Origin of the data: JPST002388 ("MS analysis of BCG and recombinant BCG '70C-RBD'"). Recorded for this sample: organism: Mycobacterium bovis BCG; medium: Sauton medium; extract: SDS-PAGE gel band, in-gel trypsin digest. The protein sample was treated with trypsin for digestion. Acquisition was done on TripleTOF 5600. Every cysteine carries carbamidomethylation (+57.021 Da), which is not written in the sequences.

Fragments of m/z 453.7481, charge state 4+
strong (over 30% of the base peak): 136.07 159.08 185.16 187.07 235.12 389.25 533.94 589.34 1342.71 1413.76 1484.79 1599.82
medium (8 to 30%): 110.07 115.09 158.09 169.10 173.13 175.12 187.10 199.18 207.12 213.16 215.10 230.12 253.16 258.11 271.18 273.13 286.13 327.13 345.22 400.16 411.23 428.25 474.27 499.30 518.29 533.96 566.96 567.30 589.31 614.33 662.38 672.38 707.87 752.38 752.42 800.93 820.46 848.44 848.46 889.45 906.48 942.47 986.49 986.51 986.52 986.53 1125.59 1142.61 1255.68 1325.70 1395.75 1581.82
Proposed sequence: IVDAASLRPHYAETLR - 99%
Modifications: none
Elemental formula: C80H130N24O24
Theoretical neutral mass: 1810.9690 Da
Precursor mass error: -3.1 ppm
Share of listed intensity explained: 68%
Bond coverage: 14 of 15
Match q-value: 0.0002
Peak assignments: 110.07 H immonium, 136.07 Y immonium, 158.09 y1-NH3, 159.08 internal AS, 175.12 y1, 185.16 a2, 187.07 internal DA, 213.16 b2, 215.10 internal VD, 235.12 internal PH, 258.11 internal DAA, 271.18 y2-NH3, 389.25 y3, 518.29 y4, 533.94 y14 3+, 566.96 y15 3+, 589.34 y5, 752.38 y6, 889.45 y7, 986.51 y8, 1125.59 y9-NH3, 1142.61 y9, 1255.68 y10, 1325.70 y11-NH3, 1342.71 y11, 1395.75 y12-H2O, 1413.76 y12, 1484.79 y13, 1581.82 y14-H2O, 1599.82 y14